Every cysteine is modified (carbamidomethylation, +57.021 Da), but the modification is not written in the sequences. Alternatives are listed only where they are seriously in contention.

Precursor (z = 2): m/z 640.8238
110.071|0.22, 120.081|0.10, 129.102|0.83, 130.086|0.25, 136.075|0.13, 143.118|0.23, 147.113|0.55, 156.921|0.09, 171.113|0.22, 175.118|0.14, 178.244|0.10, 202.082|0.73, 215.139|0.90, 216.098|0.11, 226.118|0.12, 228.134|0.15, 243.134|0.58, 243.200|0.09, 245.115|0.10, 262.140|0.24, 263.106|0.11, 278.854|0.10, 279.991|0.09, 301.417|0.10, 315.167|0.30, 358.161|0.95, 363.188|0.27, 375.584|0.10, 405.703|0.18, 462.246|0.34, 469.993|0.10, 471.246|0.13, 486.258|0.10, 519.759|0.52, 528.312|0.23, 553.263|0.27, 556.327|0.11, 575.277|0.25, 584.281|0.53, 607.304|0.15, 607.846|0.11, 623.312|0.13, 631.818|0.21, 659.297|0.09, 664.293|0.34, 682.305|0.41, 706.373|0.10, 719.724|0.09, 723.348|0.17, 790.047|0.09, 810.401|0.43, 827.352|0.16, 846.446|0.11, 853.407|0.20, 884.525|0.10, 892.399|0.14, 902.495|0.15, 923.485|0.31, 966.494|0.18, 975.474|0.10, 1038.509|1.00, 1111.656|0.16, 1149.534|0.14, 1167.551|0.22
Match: LEDLKEW[Trp->Kynurenin]TDK 90%
Modifications: oxidation to kynurenine on W7
Chemical formula: C56H89N13O21
Intensity explained: 63%
Species: Prevotella intermedia
Observed mass: 1279.633 Da
Ions assigned: y1 147.113 | y2 262.140 | y3 363.188 | y4 553.263 | y5 682.305 | y6 810.401 | y6^2 405.703 | y7 923.485 | y7^2 462.246 | y8 1038.509 | y8^2 519.759 | y9 1167.551 | y9^2 584.281 | b2 243.134 | b3 358.161 | b4 471.246 | y1-H2O 129.102 | y1-NH3 130.086 | y2-NH3 245.115 | y5-H2O 664.293 | y9-H2O 1149.534 | y9-H2O^2 575.277 | a2 215.139 | precursor-H2O^2 631.818 | int. EDLK 486.258

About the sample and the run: Derived from Prevotella intermedia ATCC 25611 = DSM 20706. The peptides come from proteins digested with trypsin. MS used: Orbitrap Fusion Lumos.